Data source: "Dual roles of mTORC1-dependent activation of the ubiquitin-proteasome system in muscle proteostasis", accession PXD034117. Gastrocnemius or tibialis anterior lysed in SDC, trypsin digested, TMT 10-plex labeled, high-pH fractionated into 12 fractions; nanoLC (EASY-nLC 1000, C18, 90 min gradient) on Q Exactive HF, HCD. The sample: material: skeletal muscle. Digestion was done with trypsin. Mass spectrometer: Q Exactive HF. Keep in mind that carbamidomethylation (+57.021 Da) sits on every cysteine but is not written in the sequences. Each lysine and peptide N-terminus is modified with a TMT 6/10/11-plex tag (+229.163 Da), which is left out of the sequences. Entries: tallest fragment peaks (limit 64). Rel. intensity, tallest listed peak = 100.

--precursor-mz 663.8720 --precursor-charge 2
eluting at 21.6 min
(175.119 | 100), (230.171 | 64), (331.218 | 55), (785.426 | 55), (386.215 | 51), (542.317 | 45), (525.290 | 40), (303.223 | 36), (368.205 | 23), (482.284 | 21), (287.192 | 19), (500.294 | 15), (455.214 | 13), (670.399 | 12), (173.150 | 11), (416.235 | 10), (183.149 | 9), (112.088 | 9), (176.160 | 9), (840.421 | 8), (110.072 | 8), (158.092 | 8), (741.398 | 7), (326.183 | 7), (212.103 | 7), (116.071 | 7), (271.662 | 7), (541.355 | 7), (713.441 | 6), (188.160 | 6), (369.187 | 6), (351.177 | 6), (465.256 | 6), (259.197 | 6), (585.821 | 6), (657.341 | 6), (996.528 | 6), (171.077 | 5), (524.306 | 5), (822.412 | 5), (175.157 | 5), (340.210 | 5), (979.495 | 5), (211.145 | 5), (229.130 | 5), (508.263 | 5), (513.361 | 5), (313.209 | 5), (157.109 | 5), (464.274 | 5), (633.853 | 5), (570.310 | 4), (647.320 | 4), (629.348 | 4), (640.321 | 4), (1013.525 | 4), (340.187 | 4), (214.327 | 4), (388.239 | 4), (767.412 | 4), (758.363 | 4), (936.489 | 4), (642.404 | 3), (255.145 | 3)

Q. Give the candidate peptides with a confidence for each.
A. TPLEDPNRR (prob. 99%)

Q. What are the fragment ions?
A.
175.119  y1 +R
542.317  y4 +PNR
271.662  y4^2+
657.341  y5 +D
331.218  b1 +T
541.355  b3 +PL
670.399  b4 +E
785.426  b5 +D
996.528  b7 +PN
157.109  y1-18
158.092  y1-17
313.209  y2-18
524.306  y4-18
525.290  y4-17
640.321  y5-17
767.412  b5-18
979.495  b7-17
303.223  a1
513.361  a3
642.404  a4
183.149  internal-PL-28
211.145  internal-PL
212.103  internal-PN
340.187  internal-PLE
368.205  internal-PNR
455.214  internal-PLED
112.088  immonium R-17
230.171  tag ion

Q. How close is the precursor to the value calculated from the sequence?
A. Expected m/z 663.8700; deviation +3.0 ppm.

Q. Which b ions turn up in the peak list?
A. b1, b3, b4, b5 and b7.

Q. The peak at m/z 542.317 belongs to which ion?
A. m/z 542.317 is identified as y4, representing the last 4 residues (PNRR), charge 1+.